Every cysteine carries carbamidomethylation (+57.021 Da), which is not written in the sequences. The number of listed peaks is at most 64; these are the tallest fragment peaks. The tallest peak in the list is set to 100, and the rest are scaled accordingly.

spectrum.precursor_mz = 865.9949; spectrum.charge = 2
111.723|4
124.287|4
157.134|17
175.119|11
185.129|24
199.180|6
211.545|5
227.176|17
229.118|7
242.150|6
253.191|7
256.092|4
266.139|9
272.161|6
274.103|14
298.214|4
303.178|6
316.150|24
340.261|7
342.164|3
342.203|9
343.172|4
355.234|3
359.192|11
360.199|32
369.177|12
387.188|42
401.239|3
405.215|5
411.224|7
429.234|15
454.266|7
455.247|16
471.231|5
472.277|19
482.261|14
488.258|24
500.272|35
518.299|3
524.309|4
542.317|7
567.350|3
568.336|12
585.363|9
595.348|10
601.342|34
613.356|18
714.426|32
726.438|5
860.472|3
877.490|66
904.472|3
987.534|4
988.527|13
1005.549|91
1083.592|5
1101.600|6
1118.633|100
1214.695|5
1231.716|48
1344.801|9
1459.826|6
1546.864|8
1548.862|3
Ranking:
  LASDLLLQYLLQGGAR - very strong, 99%
Chemical formula: C78H131N21O23
Calculated mass: 1729.9727 Da
Mass error: +1.5 ppm
Matched intensity: 88%
Residues whose order the peaks leave open: L1-A2, G14-A15
Interpreted peaks: [(1118.633, "y10"), (1005.549, "y9"), (877.490, "y8"), (1231.716, "y11"), (387.188, "b4"), (500.272, "b5"), (601.342, "y6"), (360.199, "y4"), (714.426, "y7"), (185.129, "b2"), (488.258, "y5"), (316.150, "internal-SDL"), (472.277, "a5"), (613.356, "b6"), (157.134, "a2"), (227.176, "internal-LL"), (429.234, "internal-SDLL"), (274.103, "internal-ASD"), (482.261, "b5-H2O"), (988.527, "y9-NH3"), (369.177, "b4-H2O"), (175.119, "y1"), (359.192, "a4"), (595.348, "b6-H2O"), (342.203, "internal-DLL"), (1344.801, "y12"), (585.363, "a6"), (1546.864, "y14"), (229.118, "internal-DL"), (340.261, "internal-LLL"), (1459.826, "y13"), (199.180, "internal-LL-CO"), (1101.600, "y10-NH3"), (242.150, "internal-LQ"), (303.178, "y3"), (272.161, "b3"), (471.231, "y5-NH3"), (726.438, "b7"), (405.215, "internal-LQY"), (1214.695, "y11-NH3"), (256.092, "internal-ASD-H2O"), (343.172, "y4-NH3"), (860.472, "y8-NH3"), (518.299, "internal-LLQY"), (355.234, "internal-LLQ")]

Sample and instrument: The study covers Homo sapiens and Mus musculus. Recorded for this sample: strain: SH-SY5Y; material: SH-SY5Y cells differentiated into neurons; genotype: wild type; treatment: anti-sacsin immunoprecipitation; extract: sacsin immunoprecipitation eluate; method: Q Exactive HF. Protease: trypsin. Fragmentation = HCD.